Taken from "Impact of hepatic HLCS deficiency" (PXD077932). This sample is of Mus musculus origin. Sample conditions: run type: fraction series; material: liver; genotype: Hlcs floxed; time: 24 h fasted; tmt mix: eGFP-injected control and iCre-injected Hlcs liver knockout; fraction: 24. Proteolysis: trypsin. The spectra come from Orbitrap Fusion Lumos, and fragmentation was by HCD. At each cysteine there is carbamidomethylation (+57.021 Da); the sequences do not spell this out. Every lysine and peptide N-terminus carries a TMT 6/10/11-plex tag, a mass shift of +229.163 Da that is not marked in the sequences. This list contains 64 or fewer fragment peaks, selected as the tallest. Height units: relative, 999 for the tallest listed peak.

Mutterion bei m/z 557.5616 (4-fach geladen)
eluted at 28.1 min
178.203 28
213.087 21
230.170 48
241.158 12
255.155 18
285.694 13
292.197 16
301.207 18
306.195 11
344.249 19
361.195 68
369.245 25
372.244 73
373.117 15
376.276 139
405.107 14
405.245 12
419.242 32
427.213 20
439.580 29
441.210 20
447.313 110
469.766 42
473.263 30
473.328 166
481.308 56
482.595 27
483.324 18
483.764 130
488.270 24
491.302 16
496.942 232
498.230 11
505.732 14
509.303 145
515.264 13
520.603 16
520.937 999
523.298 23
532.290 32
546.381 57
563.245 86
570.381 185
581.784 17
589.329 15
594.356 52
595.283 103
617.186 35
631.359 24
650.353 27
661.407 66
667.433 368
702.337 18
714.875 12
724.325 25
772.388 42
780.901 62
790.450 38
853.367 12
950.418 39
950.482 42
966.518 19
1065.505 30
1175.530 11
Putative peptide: RPQPEEPPREDPPPK (near certain)
Mods: only the fixed ones
Elemental formula: C93[13C]8H161N25[15N]2O29
Precursor mass error: +0.5 ppm
Bond coverage: 11 of 14
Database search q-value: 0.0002
Source protein: Murinoglobulin-2 (Mug2, P28666)
Protein positions: 712-726
Species: Mus musculus
Ion assignments: [(520.937, "b11+++"), (667.433, "y4+"), (570.381, "y3+"), (473.328, "y2+"), (376.276, "y1+"), (483.764, "b6++"), (595.283, "internal PPRED"), (780.901, "b11++"), (594.356, "b3-NH3+"), (230.170, "tag ion"), (772.388, "b11-NH3++"), (532.290, "b7++"), (419.242, "b5++"), (439.580, "b9+++"), (650.353, "b9-NH3++"), (482.595, "b10+++"), (631.359, "y9++"), (213.087, "internal DP"), (966.518, "b6+"), (483.324, "b2+"), (285.694, "y3++"), (714.875, "b10-NH3++"), (306.195, "b3++"), (498.230, "internal PRED")]